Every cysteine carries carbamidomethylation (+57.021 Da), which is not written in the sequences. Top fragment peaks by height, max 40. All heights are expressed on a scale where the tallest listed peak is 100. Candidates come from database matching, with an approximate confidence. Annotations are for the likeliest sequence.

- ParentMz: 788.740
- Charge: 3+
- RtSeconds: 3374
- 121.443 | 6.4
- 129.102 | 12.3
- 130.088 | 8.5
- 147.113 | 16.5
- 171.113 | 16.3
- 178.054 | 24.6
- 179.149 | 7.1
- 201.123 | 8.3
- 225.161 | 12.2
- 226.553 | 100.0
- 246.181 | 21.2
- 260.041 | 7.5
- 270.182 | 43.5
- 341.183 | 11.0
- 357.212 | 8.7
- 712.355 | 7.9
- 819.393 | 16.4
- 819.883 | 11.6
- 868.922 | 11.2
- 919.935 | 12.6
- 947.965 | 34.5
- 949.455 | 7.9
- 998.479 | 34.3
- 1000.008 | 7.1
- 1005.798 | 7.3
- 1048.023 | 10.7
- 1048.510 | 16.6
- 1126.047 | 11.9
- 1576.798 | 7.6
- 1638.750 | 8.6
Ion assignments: 129.102 is y_1-H2O, 130.088 is y_1-NH3, 147.113 is y_1, 171.113 is b_2, 201.123 is internal-VT, 246.181 is y_2, 270.182 is b_3, 357.212 is internal-GVVT, 819.393 is y_15^2, 868.922 is y_16^2, 947.965 is y_18^2, 998.479 is y_19^2, 1048.023 is y_20^2, 1126.047 is y_22^2
Proposed peptide: IGVVTGTVSQGEDEYRGAEAVVK - 0.90
Molecular formula: C101H166N28O37
Calculated monoisotopic mass: 2363.1969 Da
Intensity explained: 50%
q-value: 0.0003
From protein: DUF3798 domain-containing protein (SAMN02745226_01201, A0A1M7SS42)
Species: Fervidobacterium gondwanense
Precursor neutral mass: 2363.198 Da
Order not fixed by the main ion series: G6-T7, S9-V21

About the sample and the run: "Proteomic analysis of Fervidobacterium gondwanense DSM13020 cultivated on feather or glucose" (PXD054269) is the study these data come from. The sample was prepared from Fervidobacterium gondwanense DSM 13020. The study asks which enzymes thermophilic Fervidobacterium strains use to degrade feather keratin, comparing cells grown on chicken feather or glucose as sole carbon source. This dataset covers the non-keratinolytic strain F. gondwanense DSM 13020, used as a negative control, with both cellular proteome and exoproteome analysed by label-free shotgun proteomics. The peptides result from digestion with trypsin. Measurements were performed with Orbitrap Exploris 480 as the instrument.